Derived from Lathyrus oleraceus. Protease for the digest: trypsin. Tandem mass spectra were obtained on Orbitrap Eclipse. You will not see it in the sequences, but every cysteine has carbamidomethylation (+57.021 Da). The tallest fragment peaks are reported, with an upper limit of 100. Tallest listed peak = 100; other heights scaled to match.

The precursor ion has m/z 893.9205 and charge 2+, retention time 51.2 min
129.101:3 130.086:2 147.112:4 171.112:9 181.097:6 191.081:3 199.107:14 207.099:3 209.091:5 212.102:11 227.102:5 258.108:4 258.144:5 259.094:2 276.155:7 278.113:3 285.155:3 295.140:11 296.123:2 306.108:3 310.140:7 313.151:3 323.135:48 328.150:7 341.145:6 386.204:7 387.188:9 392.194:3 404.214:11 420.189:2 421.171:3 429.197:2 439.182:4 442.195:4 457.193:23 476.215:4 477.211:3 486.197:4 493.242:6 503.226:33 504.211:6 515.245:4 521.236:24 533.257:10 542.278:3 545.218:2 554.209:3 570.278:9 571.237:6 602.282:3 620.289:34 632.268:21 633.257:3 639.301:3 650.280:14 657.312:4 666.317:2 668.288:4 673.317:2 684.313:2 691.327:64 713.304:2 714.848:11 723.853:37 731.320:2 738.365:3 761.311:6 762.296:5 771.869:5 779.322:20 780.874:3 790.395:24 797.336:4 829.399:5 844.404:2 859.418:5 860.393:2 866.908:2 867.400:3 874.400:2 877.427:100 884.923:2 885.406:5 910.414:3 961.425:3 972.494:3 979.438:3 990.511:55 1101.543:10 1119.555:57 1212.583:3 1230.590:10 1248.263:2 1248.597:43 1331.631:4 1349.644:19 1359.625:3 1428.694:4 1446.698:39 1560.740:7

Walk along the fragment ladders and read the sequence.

For precursor m/z 893.9205 and charge 2+: neutral mass 1785.826 Da.

Here is the y series, read from the C-terminus and starting from water plus a proton (19.018):
y1 147.112: +128.094 = K
y2 276.155: +129.043 = E
y3 404.214: +128.059 = Q
y4 533.257: +129.043 = E
y5 620.289: +87.032 = S
y6 691.327: +71.038 = A
y7 790.395: +99.068 = V
y8 877.427: +87.032 = S
y9 990.511: +113.084 = L/I
y10 1119.555: +129.044 = E
y11 1248.597: +129.042 = E
y12 1349.644: +101.047 = T
y13 1446.698: +97.054 = P
y14 1560.740: +114.042 = N
MH+ - last y ion: 226.09 = a gap, perhaps E + P

b series, read from the N-terminus, beginning at a proton (1.007):
b2 227.102: +226.095 = a gap, perhaps E + P
b3 341.145: +114.043 = N
b 668.288: +327.143 = a gap of unknown composition
b 797.336: +129.048 = E
b 910.414: +113.078 = L/I

Partial sequence: [gap 226.095]NPTEELSVASEQEK. I and L are not distinguished.

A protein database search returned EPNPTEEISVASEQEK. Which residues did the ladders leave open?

226.095: EP, 226.095 by calculation
Calculated mass 1785.827 Da; observed 1785.826 Da.

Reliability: 99%
Marked peaks: 129.101 [y1-H2O+]; 130.086 [y1-NH3+]; 147.112 [y1+]; 171.112 [internal VA]; 199.107 [a2+]; 209.091 [b2-H2O+]; 212.102 [internal PN]; 227.102 [b2+]; 258.108 [internal EQ]; 258.144 [y2-H2O+]; 259.094 [internal EE]; 276.155 [y2+]; 310.140 [internal PTE-H2O]; 313.151 [a3+]; 323.135 [b3-H2O+]; 328.150 [internal PTE]; 341.145 [b3+]; 386.204 [y3-H2O+]; 387.188 [y3-NH3+]; 404.214 [y3+]; 420.189 [b4-H2O+]; 421.171 [b4-NH3+]; 442.195 [internal NPTE]; 457.193 [internal PTEE]; 515.245 [y4-H2O+]; 521.236 [b5-H2O+]; 533.257 [y4+]; 570.278 [internal PTEEI]; 602.282 [y5-H2O+]; 620.289 [y5+]; 650.280 [b6-H2O+]; 657.312 [internal PTEEIS]; 666.317 [y12-H2O++]; 668.288 [b6+]; 673.317 [y6-H2O+]; 691.327 [y6+]; 714.848 [y13-H2O++]; 723.853 [y13++]; 771.869 [y14-H2O++]; 779.322 [b7-H2O+]; 780.874 [y14++]; 790.395 [y7+]; 797.336 [b7+]; 829.399 [y15++]; 859.418 [y8-H2O+]; 860.393 [y8-NH3+]; 877.427 [y8+]; 884.923 [prec-H2O++]; 885.406 [prec-NH3++]; 910.414 [b8+]; 972.494 [y9-H2O+]; 979.438 [b9-H2O+]; 990.511 [y9+]; 1101.543 [y10-H2O+]; 1119.555 [y10+]; 1230.590 [y11-H2O+]; 1248.597 [y11+]; 1331.631 [y12-H2O+]; 1349.644 [y12+]; 1428.694 [y13-H2O+]; 1446.698 [y13+]; 1560.740 [y14+]